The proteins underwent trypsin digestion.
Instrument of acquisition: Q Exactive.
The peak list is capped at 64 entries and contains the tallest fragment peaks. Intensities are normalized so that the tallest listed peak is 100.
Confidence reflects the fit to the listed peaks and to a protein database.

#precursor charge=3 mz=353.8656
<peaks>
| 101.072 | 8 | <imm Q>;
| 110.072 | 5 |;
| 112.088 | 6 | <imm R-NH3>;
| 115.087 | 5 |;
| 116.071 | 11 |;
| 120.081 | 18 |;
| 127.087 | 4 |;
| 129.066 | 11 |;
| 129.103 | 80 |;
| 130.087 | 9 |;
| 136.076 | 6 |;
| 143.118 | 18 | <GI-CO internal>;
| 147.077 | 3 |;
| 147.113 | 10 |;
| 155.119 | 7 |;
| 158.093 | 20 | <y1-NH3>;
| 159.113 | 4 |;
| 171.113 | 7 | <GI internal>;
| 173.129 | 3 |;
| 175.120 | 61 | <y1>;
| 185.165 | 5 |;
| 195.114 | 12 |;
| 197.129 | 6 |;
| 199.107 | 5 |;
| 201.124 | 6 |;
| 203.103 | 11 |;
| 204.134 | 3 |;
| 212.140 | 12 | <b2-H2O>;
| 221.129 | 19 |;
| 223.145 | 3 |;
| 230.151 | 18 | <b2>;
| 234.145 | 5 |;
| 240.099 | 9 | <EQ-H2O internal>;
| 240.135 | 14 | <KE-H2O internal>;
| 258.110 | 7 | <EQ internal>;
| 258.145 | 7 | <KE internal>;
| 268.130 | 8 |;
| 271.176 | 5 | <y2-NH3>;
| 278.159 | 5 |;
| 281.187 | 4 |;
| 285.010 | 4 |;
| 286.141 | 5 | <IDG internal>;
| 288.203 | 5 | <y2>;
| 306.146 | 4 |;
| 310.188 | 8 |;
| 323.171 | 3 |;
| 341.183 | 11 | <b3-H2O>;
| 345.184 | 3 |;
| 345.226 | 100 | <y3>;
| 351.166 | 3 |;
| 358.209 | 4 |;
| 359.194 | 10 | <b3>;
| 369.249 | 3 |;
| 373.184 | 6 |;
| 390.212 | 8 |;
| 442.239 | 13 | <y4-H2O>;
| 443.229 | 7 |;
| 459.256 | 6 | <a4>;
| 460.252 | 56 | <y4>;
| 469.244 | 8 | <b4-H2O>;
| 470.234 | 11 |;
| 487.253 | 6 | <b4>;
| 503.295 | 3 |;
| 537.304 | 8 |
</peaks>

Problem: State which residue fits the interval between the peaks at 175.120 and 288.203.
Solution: The spacing of 113.083 matches leucine or isoleucine (L/I), whose residue mass is 113.084.

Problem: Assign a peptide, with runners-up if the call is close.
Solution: TKEQIDGIR (secure)

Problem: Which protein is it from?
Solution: Methionine aminopeptidase (map, A0A0B7GVS1, Treponema phagedenis), residues 6 to 14 (not unique: other genes encoding it, 1).

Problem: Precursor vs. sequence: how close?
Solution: Theoretical m/z = 353.8646, thus error = +2.8 ppm.

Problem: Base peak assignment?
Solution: m/z 345.226 is assigned as y3, that is, the last 3 residues (GIR), charge 1+.

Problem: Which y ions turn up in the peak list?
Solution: y1, y2, y3 and y4.